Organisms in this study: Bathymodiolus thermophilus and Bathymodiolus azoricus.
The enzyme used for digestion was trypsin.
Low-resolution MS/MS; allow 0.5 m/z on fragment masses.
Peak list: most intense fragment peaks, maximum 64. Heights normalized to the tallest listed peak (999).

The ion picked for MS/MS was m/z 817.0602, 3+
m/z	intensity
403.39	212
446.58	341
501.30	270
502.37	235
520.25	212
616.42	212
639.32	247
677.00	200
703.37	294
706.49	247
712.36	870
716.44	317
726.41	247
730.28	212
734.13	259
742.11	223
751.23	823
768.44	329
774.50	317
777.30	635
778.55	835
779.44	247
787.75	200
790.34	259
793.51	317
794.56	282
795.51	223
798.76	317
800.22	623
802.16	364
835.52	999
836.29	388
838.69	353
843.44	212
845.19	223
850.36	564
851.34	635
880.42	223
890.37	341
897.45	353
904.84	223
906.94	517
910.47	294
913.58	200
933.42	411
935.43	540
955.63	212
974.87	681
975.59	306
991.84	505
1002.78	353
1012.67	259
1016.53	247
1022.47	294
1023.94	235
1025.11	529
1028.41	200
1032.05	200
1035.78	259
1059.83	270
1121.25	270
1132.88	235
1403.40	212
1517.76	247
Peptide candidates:
#1 ETDYEIFEGLNFGVGYLVNNR: 90%
PTMs: none
Elemental formula: C111H161N27O36
Monoisotopic mass: 2448.1598 Da
Share of listed intensity explained: 31%
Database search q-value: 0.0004
Observed mass: 2448.159 Da
Peak assignments:
403.39	212	y3
446.58	341	unassigned
501.30	270	unassigned
502.37	235	unassigned
520.25	212	unassigned
616.42	212	unassigned
639.32	247	unassigned
677.00	200	unassigned
703.37	294	unassigned
706.49	247	unassigned
712.36	870	y13²⁺
716.44	317	unassigned
726.41	247	unassigned
730.28	212	b12²⁺
734.13	259	unassigned
742.11	223	unassigned
751.23	823	b6
768.44	329	unassigned
774.50	317	unassigned
777.30	635	unassigned
778.55	835	y6
779.44	247	y6+i
787.75	200	unassigned
790.34	259	unassigned
793.51	317	unassigned
794.56	282	unassigned
795.51	223	unassigned
798.76	317	unassigned
800.22	623	unassigned
802.16	364	unassigned
835.52	999	y7
836.29	388	unassigned
838.69	353	unassigned
843.44	212	unassigned
845.19	223	unassigned
850.36	564	y15²⁺
851.34	635	unassigned
880.42	223	b7-H2O
890.37	341	unassigned
897.45	353	unassigned
904.84	223	unassigned
906.94	517	y16²⁺
910.47	294	unassigned
913.58	200	unassigned
933.42	411	unassigned
935.43	540	unassigned
955.63	212	unassigned
974.87	681	b17²⁺
975.59	306	unassigned
991.84	505	y9
1002.78	353	unassigned
1012.67	259	unassigned
1016.53	247	unassigned
1022.47	294	unassigned
1023.94	235	b18²⁺
1025.11	529	unassigned
1028.41	200	unassigned
1032.05	200	unassigned
1035.78	259	unassigned
1059.83	270	unassigned
1121.25	270	unassigned
1132.88	235	unassigned
1403.40	212	unassigned
1517.76	247	unassigned